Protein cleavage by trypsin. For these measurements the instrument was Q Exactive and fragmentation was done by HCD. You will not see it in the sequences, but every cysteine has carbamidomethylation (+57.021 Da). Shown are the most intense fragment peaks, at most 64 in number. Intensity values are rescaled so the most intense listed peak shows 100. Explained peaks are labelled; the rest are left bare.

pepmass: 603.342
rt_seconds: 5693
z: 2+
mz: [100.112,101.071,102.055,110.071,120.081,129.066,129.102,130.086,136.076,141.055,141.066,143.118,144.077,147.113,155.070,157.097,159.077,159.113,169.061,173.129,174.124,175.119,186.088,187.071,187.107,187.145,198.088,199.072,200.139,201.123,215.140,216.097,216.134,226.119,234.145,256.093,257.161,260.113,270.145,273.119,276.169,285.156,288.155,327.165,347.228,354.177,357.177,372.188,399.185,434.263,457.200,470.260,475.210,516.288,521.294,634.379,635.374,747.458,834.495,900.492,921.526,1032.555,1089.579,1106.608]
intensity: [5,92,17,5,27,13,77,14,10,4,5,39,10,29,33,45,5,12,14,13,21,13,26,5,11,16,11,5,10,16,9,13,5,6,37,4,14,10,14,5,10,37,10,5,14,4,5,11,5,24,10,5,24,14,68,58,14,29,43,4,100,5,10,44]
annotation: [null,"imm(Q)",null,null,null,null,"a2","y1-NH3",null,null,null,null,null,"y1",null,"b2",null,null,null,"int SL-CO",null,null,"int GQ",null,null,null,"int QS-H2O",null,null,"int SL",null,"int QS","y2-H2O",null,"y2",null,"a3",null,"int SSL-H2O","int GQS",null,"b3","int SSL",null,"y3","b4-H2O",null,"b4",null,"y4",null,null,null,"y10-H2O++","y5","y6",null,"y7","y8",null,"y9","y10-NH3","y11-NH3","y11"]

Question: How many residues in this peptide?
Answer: The peptide is 12 residues long.

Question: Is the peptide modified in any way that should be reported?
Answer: No, nothing to report.

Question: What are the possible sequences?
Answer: VGQSSLLSSLSK
Estimated confidence: 99%
Could also be: none